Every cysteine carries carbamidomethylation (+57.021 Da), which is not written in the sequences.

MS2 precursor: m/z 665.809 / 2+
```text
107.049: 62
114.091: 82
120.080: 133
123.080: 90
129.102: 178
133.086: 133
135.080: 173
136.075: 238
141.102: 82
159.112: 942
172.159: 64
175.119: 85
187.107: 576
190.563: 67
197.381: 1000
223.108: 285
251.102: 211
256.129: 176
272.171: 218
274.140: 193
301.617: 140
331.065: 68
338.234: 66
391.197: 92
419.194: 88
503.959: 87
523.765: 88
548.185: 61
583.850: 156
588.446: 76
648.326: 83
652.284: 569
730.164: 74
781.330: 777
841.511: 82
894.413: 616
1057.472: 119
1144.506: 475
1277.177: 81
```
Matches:
#1 SVSYLEGCYPR | 0.99
Mods: only the fixed ones; Molecular formula: C58H87N15O19S; Share of listed intensity explained: 63%; Bonds covered: 7 of 10
Peak identities: 175.119: y(1)+; 272.171: y(2)+; 652.284: y(5)+; 781.330: y(6)+; 894.413: y(7)+; 1057.472: y(8)+; 1144.506: y(9)+; 187.107: b(2)+; 274.140: b(3)+; 256.129: b(3)-H2O+; 419.194: b(4)-H2O+; 159.112: a(2)+; 223.108: SY-CO internal; 251.102: SY internal; 136.075: Imm-Y

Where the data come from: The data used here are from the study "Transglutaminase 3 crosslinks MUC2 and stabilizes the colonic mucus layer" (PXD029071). Sample species: Mus musculus. The sample: strain: C57BL/6N; material: colonic mucus, MUC2 gel band; genotype: wild type. Proteins were cut into peptides with trypsin. Instrument of acquisition: Q Exactive HF.